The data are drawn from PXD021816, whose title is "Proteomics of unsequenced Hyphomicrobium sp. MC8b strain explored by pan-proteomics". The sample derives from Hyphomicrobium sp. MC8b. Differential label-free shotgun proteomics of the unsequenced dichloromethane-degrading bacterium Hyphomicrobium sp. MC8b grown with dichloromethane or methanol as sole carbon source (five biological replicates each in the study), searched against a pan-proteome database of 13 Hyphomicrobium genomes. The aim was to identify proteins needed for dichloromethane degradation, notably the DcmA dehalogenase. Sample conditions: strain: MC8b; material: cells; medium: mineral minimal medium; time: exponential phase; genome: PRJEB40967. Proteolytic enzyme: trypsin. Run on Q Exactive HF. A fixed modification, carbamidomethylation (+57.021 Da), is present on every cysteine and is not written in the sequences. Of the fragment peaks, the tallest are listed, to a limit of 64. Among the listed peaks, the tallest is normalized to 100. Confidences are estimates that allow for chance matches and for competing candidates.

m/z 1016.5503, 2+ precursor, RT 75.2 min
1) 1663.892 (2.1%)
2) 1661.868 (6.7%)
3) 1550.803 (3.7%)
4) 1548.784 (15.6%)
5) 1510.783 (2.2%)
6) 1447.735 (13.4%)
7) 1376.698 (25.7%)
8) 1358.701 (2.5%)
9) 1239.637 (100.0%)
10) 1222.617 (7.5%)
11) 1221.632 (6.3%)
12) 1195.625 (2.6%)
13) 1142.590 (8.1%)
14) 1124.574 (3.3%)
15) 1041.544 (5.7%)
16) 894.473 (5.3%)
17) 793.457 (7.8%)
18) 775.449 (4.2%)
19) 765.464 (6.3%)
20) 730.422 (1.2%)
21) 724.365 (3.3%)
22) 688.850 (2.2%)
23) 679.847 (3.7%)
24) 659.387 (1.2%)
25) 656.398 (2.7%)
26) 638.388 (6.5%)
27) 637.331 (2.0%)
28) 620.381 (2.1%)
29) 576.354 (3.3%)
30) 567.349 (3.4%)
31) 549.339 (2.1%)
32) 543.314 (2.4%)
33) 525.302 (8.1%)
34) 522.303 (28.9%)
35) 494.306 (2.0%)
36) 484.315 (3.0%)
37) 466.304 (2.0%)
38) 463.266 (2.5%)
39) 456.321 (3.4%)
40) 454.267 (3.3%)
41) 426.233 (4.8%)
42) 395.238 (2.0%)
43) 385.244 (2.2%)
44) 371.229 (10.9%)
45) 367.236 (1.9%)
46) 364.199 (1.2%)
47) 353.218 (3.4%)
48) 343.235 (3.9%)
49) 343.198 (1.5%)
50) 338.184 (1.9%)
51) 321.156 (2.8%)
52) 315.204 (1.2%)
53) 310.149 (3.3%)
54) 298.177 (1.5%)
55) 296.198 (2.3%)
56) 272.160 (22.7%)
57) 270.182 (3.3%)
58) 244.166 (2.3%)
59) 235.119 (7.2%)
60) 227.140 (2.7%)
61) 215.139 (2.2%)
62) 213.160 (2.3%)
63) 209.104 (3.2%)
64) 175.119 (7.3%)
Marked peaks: y1 = 175.119, y2 = 338.184, y4 = 522.303, y5 = 637.331, y6 = 724.365, y8 = 894.473, y9 = 1041.544, y10 = 1142.590, y11 = 1239.637, y12 = 1376.698, y12 2+ = 688.850, y13 = 1447.735, y14 = 1548.784, y15 = 1661.868, b3 = 272.160, b4 = 371.229, b5 = 484.315, b7 = 656.398, b8 = 793.457, b15 = 1510.783, y2-NH3 = 321.156, y10-H2O = 1124.574, y11-H2O = 1221.632, y11-NH3 = 1222.617, y12-H2O = 1358.701, y12-H2O 2+ = 679.847, b4-H2O = 353.218, b5-H2O = 466.304, b6-H2O = 567.349, b7-H2O = 638.388, b8-H2O = 775.449, a3 = 244.166, a4 = 343.235, a5 = 456.321, a8 = 765.464, internal-AH = 209.104, internal-IV = 213.160, internal-LT = 215.139, internal-HP = 235.119, internal-GIV = 270.182, internal-TAH = 310.149, internal-VLTA = 385.244
Likeliest peptide: TGIVLTAHPTFGLSDALYR, 0.99
Monoisotopic mass: 2031.0789 Da; Matched intensity: 87%